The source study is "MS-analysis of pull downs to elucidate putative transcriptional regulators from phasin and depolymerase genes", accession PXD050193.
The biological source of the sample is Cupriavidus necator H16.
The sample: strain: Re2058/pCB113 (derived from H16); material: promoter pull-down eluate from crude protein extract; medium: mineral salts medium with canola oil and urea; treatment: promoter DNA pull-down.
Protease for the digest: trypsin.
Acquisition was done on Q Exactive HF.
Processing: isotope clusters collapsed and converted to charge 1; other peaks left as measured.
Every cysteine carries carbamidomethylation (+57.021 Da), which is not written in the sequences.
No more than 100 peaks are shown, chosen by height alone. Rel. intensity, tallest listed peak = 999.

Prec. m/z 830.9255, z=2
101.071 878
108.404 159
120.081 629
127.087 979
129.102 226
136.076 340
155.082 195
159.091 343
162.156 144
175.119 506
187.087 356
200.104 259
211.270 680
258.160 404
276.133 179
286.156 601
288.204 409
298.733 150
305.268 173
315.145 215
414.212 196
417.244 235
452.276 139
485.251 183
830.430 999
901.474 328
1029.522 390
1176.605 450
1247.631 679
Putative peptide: VWQAFQAGQLDEIR, high, 99%
Mass error: -0.3 ppm
Cleavages seen: 8 of 13
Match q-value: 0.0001
From protein: 3'-5' exonuclease (H16_A2372, Q0K954)
Order not shown by the fragments: V1-W2, A7-D11
Identified fragments: 101.071 Q immonium, 120.081 F immonium, 159.091 W immonium, 175.119 y1, 200.104 int. QA, 258.160 a2, 276.133 int. FQ, 286.156 b2, 288.204 y2, 315.145 int. WQ, 414.212 b3, 417.244 y3, 485.251 b4, 901.474 y8, 1029.522 y9, 1176.605 y10, 1247.631 y11